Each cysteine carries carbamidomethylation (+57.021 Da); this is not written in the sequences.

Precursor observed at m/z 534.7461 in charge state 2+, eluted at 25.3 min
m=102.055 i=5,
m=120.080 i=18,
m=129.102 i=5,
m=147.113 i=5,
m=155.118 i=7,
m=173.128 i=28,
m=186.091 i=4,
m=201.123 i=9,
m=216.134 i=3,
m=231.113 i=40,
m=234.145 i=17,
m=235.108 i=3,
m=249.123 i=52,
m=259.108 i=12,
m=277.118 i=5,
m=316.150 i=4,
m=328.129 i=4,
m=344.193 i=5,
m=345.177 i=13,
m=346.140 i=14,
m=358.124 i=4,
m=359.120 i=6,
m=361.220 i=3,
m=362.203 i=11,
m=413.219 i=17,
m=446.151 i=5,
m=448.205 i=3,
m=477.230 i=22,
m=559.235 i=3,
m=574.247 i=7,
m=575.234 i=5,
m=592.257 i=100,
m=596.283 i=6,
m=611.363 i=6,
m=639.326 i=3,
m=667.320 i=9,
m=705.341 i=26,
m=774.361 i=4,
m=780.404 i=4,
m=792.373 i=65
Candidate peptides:
* EFSIDDQSK [99%]
Precursor error: +0.5 ppm
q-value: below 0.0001
Protein's organism: Flavobacterium johnsoniae
Neutral mass: 1067.478 Da
Order not fixed by the main ion series: E1-F2
Annotated peaks:
m=102.055 i=5 "a1",
m=120.080 i=18 "F immonium",
m=129.102 i=5 "y1-H2O",
m=147.113 i=5 "y1",
m=155.118 i=7 "?",
m=173.128 i=28 "int SI-CO",
m=186.091 i=4 "?",
m=201.123 i=9 "int SI",
m=216.134 i=3 "y2-H2O",
m=231.113 i=40 "?",
m=234.145 i=17 "y2",
m=235.108 i=3 "int FS",
m=249.123 i=52 "a2",
m=259.108 i=12 "b2-H2O",
m=277.118 i=5 "b2",
m=316.150 i=4 "int SID",
m=328.129 i=4 "?",
m=344.193 i=5 "y3-H2O",
m=345.177 i=13 "y3-NH3",
m=346.140 i=14 "b3-H2O",
m=358.124 i=4 "?",
m=359.120 i=6 "int DDQ",
m=361.220 i=3 "?",
m=362.203 i=11 "y3",
m=413.219 i=17 "?",
m=446.151 i=5 "int DDQS",
m=448.205 i=3 "?",
m=477.230 i=22 "b4",
m=559.235 i=3 "?",
m=574.247 i=7 "b5-H2O",
m=575.234 i=5 "y5-NH3",
m=592.257 i=100 "b5",
m=596.283 i=6 "?",
m=611.363 i=6 "?",
m=639.326 i=3 "?",
m=667.320 i=9 "?",
m=705.341 i=26 "y6",
m=774.361 i=4 "y7-H2O",
m=780.404 i=4 "?",
m=792.373 i=65 "y7"

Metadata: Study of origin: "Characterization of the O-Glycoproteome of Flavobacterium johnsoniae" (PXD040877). Organism(s): Flavobacterium johnsoniae UW101. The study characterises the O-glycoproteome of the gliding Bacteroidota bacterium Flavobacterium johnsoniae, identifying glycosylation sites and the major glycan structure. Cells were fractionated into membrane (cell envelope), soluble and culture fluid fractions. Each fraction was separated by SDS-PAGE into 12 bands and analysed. Sample details: strain: UW101; extract: SDS-PAGE gel bands, trypsin digest. Proteins were subjected to digestion with trypsin. MS used: Orbitrap Fusion Lumos.